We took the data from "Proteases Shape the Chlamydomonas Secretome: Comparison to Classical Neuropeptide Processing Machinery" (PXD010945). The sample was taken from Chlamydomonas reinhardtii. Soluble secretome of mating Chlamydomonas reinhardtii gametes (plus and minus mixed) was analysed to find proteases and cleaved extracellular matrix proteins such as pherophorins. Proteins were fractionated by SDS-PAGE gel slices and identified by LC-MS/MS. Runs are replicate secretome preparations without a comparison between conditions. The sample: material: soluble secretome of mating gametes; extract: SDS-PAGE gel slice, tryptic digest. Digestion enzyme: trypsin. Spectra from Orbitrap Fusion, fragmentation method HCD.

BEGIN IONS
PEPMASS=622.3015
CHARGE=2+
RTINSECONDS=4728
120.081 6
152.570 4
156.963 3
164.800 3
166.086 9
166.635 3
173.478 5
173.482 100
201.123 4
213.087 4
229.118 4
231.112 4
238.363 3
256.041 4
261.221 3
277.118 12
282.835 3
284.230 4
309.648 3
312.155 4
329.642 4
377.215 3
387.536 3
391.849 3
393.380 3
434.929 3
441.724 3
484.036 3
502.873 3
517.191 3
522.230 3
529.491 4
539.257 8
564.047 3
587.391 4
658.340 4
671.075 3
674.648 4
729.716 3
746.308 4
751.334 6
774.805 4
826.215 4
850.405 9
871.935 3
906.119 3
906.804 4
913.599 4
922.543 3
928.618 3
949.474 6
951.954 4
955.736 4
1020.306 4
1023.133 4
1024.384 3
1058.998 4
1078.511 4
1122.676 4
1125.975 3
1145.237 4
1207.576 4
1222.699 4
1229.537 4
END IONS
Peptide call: PGQQQPDVVEF
Assignment confidence: 99%
Error: +0.3 ppm
Cleavages seen: 5 of 10
Precursor neutral mass: 1242.588 Da
Residues whose order the peaks leave open: P1-Q5, P6-D7
Fragment annotation: 166.09 (y1), 539.26 (b5), 751.33 (b7), 850.41 (b8), 949.47 (b9), 1078.51 (b10), 277.12 (y2-H2O), 522.23 (b5-NH3), 120.08 (immonium F)